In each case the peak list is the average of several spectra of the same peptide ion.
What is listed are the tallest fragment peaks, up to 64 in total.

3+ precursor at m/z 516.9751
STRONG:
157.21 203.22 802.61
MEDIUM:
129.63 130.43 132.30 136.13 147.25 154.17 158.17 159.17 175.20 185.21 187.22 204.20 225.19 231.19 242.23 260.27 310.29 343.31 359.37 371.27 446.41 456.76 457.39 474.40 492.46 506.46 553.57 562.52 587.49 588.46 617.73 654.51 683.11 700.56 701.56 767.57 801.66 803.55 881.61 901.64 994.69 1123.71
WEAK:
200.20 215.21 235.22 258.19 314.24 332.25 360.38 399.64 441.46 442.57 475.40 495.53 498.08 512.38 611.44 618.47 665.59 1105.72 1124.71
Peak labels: a2 = 157.21, b2 = 185.21, y1 = 147.25, y10 = 1123.71, y6 = 654.51, y2-H2O = 242.23, y8 = 881.61, y3 = 359.37, y9 = 994.69, y10-H2O++ = 553.57, y12++ = 683.11, y10++ = 562.52, y7 = 767.57, y4 = 446.41, y2 = 260.27, y9++ = 498.08, y10-H2O = 1105.72, y10 iso1 = 1124.71, y8++ = 441.46
Candidate: AILQELNLHASVLK
Match confidence: almost certain
Also possible: none close
Monoisotopic mass: 1547.9035 Da | Cleavages seen: 10 of 13 | Order not shown by the fragments: A1-I2, L3-Q4, H9-A10

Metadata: Organism of origin: Zea mays. Fragmentation type: HCD. Fragment m/z values are accurate only to about 0.5.